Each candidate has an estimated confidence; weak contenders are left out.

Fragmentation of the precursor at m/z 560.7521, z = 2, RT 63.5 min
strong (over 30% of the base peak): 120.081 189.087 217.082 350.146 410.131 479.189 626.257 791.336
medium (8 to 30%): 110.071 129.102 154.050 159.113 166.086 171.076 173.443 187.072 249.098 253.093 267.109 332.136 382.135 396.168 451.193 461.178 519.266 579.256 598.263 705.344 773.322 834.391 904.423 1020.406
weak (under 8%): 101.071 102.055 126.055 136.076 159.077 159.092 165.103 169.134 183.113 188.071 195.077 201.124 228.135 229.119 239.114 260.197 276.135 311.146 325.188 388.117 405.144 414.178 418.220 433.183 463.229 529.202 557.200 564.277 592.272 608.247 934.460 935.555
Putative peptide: SEIPDHEFF 0.99
Formula: C52H69N11O17; Intensity explained: 56%; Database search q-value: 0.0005; Protein match: Histone deacetylase 8 (HDAC8, Q9BY41); Organism: Homo sapiens; Residues the ladder does not order: S1-E2, P4-D5, H6-F8
Identified fragments: imm. E (102.055), imm. H (110.071), imm. F (120.081), y1 (166.086), a2 (189.087), b2 (217.082), internal PDH (350.146), internal DHE (382.135), y6²⁺ (396.168), internal HEF (414.178), internal IPDH (463.229), internal PDHE (479.189), internal DHEF (529.202), y4 (579.256), internal PDHEF (626.257), y6-H2O (773.322), y6 (791.336), y7 (904.423)

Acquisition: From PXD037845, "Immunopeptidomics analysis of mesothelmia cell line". Organism of origin: Homo sapiens. Protease digestion: not performed. Note that the instrument was Orbitrap Fusion.